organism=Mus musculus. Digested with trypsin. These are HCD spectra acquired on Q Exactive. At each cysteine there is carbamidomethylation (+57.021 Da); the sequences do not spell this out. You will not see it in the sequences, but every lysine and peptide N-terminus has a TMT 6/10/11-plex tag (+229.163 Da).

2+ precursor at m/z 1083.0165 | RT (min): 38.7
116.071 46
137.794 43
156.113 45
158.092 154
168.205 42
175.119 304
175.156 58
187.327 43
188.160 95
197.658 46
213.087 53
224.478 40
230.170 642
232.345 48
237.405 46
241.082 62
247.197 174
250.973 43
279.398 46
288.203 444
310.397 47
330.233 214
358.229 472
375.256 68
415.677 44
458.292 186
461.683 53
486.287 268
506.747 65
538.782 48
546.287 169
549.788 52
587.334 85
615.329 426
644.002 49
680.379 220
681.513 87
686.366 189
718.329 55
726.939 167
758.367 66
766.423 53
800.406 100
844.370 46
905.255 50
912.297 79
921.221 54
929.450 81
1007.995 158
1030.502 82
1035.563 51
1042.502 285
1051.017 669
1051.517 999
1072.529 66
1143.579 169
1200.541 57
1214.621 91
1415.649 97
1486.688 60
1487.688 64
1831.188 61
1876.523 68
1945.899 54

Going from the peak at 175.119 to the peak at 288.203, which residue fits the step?
The separation is 113.084, consistent with leucine or isoleucine (L/I) at residue mass 113.084.

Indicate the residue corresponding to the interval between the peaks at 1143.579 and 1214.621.
The match is alanine (A): gap 71.042, residue mass 71.037.

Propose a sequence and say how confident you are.
1. QQEANETLAEM[Oxidation]EEELR, probability 0.99

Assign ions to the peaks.
1051.52,p-CH4SO++ isotope
1051.02,p-CH4SO++
230.17,cleaved tag
358.23,b1
288.20,y2
615.33,b3
175.12,y1
486.29,b2
330.23,a1
686.37,b4
458.29,a2
546.29,y4
1143.58,b8
158.09,y1-NH3
800.41,b5
1214.62,b9
587.33,a3
1030.50,b7
929.45,b6
758.37,y6-CH4SO

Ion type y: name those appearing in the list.
y1, y2 and y4.

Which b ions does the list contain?
b1, b2, b3, b4, b5, b6, b7, b8 and b9.